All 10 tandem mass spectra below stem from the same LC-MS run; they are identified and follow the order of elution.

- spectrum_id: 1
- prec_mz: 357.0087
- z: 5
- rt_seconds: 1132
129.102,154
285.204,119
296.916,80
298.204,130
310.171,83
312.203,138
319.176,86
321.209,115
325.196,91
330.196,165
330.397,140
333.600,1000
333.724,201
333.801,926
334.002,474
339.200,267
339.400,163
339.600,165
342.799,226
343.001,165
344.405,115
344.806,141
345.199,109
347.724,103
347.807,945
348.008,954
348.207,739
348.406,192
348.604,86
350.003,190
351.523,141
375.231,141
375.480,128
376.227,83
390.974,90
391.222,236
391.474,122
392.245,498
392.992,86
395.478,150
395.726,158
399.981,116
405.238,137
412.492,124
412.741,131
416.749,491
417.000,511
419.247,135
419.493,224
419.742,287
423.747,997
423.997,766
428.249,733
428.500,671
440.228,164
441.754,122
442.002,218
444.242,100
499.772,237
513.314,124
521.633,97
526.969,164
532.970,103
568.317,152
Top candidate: (pyro)-QTARKSTGGKAPRKQLA
Confidence: 90%
Elemental formula: C75H133N27O23
Calculated mass: 1780.0068 Da
Bonds covered: 6 of 16
Observed mass: 1780.007 Da
Marked peaks:
319.176	b6-18^2
376.227	y11^3
392.245	y7^2
405.238	y12^3
440.228	b4
499.772	b10^2
513.314	y10^2
526.969	b15^3
568.317	b5

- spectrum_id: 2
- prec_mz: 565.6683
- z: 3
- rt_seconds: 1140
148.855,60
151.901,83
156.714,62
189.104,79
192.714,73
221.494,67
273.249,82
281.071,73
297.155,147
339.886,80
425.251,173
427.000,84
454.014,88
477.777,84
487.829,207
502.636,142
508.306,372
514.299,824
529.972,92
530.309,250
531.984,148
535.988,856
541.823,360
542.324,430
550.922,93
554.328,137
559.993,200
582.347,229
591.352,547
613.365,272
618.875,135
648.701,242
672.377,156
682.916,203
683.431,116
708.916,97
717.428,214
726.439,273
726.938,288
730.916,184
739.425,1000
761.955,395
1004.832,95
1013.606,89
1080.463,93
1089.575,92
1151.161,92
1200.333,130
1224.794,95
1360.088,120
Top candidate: TAASKKAPAQKVPAQKA
Confidence: 99%
Elemental formula: C74H131N23O22
Calculated mass: 1693.9839 Da
Bonds covered: 9 of 16
Observed mass: 1693.983 Da
Marked peaks:
297.155	int. PAQ
425.251	int. PAQK
477.777	b10^2
508.306	y15^3
514.299	y5
531.984	y16^3
541.823	b11^2
542.324	b11^2+i
559.993	prec-17^3
582.347	b12-18^2
591.352	b12^2
613.365	y6
618.875	y12^2
682.916	y13^2
717.428	y14-18^2
726.439	y14^2
726.938	y14^2+i
730.916	b15-17^2
739.425	b15^2
761.955	y15^2

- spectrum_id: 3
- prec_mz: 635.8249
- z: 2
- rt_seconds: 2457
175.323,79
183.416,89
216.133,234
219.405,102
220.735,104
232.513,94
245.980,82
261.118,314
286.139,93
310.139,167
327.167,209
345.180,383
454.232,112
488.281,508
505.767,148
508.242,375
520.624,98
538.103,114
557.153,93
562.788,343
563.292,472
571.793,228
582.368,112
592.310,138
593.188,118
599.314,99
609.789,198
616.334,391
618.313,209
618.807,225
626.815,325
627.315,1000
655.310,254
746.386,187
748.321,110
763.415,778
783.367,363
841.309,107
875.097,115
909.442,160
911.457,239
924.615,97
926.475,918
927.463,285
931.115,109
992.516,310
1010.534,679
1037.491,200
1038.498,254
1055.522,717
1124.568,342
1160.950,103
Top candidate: SKEYFQKVNQ
Confidence: 99%
Elemental formula: C57H87N15O18
Calculated mass: 1269.6354 Da
Bonds covered: 9 of 9
Observed mass: 1269.635 Da
Marked peaks:
216.133	b2
261.118	y2
327.167	b3-18
345.180	b3
488.281	y4
505.767	b8^2
508.242	b4
562.788	b9^2
563.292	b9^2+i
592.310	y9^2
599.314	y5-17
616.334	y5
626.815	prec-18^2
627.315	prec-17^2
655.310	b5
746.386	y6-17
763.415	y6
783.367	b6
909.442	y7-17
911.457	b7
926.475	y7
992.516	b8-18
1010.534	b8
1037.491	y8-18
1038.498	y8-17
1055.522	y8
1124.568	b9

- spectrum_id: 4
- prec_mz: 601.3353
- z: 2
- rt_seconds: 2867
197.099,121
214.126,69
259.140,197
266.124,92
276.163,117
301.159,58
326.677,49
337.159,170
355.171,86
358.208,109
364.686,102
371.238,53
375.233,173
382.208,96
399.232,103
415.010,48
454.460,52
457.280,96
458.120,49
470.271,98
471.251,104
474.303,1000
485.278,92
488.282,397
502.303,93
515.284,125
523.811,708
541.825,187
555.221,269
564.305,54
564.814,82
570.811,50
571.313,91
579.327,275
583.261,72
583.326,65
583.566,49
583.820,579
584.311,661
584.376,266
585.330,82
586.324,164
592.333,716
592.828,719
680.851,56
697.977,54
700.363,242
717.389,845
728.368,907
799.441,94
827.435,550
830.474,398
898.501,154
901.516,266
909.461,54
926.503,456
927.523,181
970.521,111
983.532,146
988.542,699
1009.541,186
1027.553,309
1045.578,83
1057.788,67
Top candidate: GRSAINEVVTR
Confidence: 99%
Elemental formula: C49H88N18O17
Calculated mass: 1200.6575 Da
Bonds covered: 8 of 10
Observed mass: 1200.656 Da
Marked peaks:
214.126	b2
259.140	y2-17
276.163	y2
301.159	b3
355.171	b4-17
358.208	y3-17
364.686	b7^2
375.233	y3
457.280	y4-17
474.303	y4
485.278	b5
564.305	y10-17^2
585.330	y5-18
586.324	y5-17
592.333	prec-18^2
592.828	prec-17^2
700.363	y6-17
717.389	y6
728.368	b7
799.441	a8
827.435	b8
830.474	y7
901.516	y8
926.503	b9
970.521	y9-18
988.542	y9
1009.541	b10-18
1027.553	b10

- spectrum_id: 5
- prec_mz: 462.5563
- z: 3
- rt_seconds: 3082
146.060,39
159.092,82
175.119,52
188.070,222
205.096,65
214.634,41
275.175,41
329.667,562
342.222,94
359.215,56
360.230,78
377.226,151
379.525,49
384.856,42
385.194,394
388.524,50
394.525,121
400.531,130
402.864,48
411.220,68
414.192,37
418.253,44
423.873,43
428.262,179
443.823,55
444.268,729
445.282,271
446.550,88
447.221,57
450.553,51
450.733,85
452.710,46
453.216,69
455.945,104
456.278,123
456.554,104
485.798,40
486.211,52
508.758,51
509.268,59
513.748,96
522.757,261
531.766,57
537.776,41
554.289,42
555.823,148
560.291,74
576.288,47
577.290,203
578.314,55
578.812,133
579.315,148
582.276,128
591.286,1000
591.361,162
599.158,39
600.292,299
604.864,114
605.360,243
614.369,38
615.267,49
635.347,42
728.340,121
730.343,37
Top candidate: RTREDIEGSHW
Confidence: 90%
Elemental formula: C58H88N20O20
Calculated mass: 1384.6484 Da
Bonds covered: 4 of 10
Observed mass: 1384.647 Da
Marked peaks:
159.092	imm W
205.096	y1
329.667	b5^2
450.733	b7^2
456.554	prec-18^3
486.211	y4
513.748	b9-18^2
522.757	b9^2
582.276	b10-18^2
591.286	b10^2
728.340	y6

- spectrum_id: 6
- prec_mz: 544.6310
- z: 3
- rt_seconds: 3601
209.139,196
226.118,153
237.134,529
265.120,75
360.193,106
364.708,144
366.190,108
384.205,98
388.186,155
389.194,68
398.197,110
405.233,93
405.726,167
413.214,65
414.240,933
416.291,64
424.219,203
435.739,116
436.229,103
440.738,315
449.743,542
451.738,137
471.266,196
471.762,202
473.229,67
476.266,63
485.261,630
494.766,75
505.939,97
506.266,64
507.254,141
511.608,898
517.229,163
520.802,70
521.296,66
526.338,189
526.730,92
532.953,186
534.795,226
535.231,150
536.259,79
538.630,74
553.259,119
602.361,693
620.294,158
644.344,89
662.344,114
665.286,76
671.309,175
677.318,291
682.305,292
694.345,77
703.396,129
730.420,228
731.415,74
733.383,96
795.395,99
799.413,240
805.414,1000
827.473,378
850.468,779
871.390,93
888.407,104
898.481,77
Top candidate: GMRGAFGKPQGTVARV
Confidence: 90%
Elemental formula: C70H118N24O19S
Calculated mass: 1630.8726 Da
Bonds covered: 6 of 15
Observed mass: 1630.871 Da
Marked peaks:
405.233	y8-18^2
405.726	y8-17^2
414.240	y8^2
451.738	b9^2
473.229	b5
507.254	b10-17^2
538.630	prec-18^3
602.361	y6
620.294	b6
677.318	b7
730.420	y7
805.414	b8
827.473	y8

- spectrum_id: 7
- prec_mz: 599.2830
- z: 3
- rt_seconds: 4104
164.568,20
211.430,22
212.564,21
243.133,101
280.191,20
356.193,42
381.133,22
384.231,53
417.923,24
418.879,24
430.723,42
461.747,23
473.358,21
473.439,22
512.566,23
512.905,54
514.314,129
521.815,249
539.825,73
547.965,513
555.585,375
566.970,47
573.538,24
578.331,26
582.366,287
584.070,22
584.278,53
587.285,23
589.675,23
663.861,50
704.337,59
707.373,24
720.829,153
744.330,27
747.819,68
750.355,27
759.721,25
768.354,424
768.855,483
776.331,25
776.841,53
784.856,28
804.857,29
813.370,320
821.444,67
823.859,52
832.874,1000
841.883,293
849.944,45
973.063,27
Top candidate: LGGGAPGGRHPGGGDYEEL
Confidence: 90%
Elemental formula: C76H114N24O27
Calculated mass: 1794.8285 Da
Bonds covered: 7 of 18
Observed mass: 1794.827 Da
Marked peaks:
243.133	y2-18
356.193	b5
430.723	b10^2
720.829	y14^2
768.354	b17^2
768.855	b17^2+i
784.856	y16^2
804.857	y17-17^2
813.370	y17^2
832.874	b18^2
841.883	y18^2

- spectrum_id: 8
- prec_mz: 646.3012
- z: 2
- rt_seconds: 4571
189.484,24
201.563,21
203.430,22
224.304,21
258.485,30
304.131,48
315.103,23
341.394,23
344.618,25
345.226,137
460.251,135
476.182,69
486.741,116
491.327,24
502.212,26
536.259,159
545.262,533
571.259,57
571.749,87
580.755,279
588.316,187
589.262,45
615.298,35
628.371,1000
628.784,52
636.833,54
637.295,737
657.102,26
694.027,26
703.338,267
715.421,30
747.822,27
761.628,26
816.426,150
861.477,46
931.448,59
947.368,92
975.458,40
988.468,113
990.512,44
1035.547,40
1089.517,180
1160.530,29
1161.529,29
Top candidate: MATGDLDQDGRI
Confidence: 99%
Elemental formula: C51H86N16O21S
Calculated mass: 1290.5874 Da
Bonds covered: 9 of 11
Observed mass: 1290.588 Da
Marked peaks:
304.131	b3
345.226	y3
460.251	y4
476.182	b5
536.259	y10-18^2
545.262	y10^2
571.259	b6-18
571.749	b11-18^2
580.755	b11^2
588.316	y5
589.262	b6
637.295	prec-18^2
703.338	y6
816.426	y7
931.448	y8
947.368	b9
988.468	y9
1089.517	y10

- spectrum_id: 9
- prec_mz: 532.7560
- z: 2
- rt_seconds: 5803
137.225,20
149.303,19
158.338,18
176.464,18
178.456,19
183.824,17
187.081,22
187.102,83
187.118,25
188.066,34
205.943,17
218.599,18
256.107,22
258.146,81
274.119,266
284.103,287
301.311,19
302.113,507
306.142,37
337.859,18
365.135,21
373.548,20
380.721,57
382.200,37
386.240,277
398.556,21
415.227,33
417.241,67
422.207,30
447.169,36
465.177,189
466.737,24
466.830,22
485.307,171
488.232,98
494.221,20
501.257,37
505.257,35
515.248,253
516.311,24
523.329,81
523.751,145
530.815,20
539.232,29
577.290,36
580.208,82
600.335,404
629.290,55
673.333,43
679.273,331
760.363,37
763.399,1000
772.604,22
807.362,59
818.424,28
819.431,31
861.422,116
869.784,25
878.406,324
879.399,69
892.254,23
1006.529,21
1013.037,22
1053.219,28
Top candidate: DWYDVKAPA
Confidence: 99%
Elemental formula: C50H69N11O15
Calculated mass: 1063.4975 Da
Bonds covered: 7 of 8
Observed mass: 1063.497 Da
Marked peaks:
258.146	y3
274.119	a2
284.103	b2-18
302.113	b2
382.200	y7^2
386.240	y4
447.169	b3-18
465.177	b3
485.307	y5
488.232	b8^2
523.751	prec-18^2
580.208	b4
600.335	y6
679.273	b5
763.399	y7
807.362	b6
878.406	b7

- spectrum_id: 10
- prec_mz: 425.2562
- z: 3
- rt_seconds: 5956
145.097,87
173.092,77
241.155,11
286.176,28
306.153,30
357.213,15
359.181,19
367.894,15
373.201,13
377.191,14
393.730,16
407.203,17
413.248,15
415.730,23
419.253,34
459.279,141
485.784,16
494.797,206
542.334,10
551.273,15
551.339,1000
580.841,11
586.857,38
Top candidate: TALAPSTMKIKI
Confidence: 90%
Elemental formula: C57H104N14O16S
Calculated mass: 1272.7475 Da
Bonds covered: 4 of 11
Observed mass: 1272.747 Da
Marked peaks:
145.097	a2
173.092	b2
286.176	b3
357.213	b4
367.894	y10^3
419.253	prec-18^3
459.279	y8^2
494.797	y9^2
542.334	y10-18^2
551.339	y10^2
586.857	y11^2

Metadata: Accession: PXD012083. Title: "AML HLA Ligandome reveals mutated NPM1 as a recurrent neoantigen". This sample is of Homo sapiens origin. Conditions of this sample: material: peripheral blood mononuclear cells; clinical group: acute myeloid leukemia; extract: HLA-bound peptides (immunoprecipitation). Which protease was used? None; the peptides were measured undigested. Frag. method: CID.